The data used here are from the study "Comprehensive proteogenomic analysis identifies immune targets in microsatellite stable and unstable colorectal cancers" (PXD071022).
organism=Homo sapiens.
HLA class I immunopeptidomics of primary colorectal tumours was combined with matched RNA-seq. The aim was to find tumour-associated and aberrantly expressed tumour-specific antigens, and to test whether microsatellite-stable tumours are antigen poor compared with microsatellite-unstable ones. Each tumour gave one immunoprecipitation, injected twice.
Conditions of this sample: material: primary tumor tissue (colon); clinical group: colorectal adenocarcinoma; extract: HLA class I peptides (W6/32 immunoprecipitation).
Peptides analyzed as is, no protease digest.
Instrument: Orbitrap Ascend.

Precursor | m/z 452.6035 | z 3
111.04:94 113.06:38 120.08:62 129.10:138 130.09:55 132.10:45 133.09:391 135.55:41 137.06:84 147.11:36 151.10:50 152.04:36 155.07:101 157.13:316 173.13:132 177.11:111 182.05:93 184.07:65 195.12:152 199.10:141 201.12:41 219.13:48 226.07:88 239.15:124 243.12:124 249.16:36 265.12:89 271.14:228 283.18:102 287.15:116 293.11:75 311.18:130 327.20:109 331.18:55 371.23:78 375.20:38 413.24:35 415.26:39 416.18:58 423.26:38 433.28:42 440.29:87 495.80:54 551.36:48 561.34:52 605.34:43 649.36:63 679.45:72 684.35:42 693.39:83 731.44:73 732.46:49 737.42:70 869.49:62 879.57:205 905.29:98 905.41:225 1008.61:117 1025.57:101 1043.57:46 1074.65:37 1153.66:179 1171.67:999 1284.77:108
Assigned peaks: {"129.10": "y1-H2O+", "130.09": "y1-NH3+", "147.11": "y1+", "157.13": "a2+", "423.26": "y3+", "440.29": "y7++", "495.80": "y8-H2O++", "551.36": "y4+", "679.45": "y5+", "879.57": "y7+", "1008.61": "y8+", "1153.66": "y9-H2O+", "1171.67": "y9+", "1284.77": "y10+"}
Sequence: AIYESLKKYLK
How sure: 99%
Modifications: none
Elemental formula: C65H106N14O17
Theoretical neutral mass: 1354.7860 Da
Mass error: +1.9 ppm
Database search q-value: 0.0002
Protein's organism: Homo sapiens
Residues whose order the peaks leave open: S5-L6, Y9-L10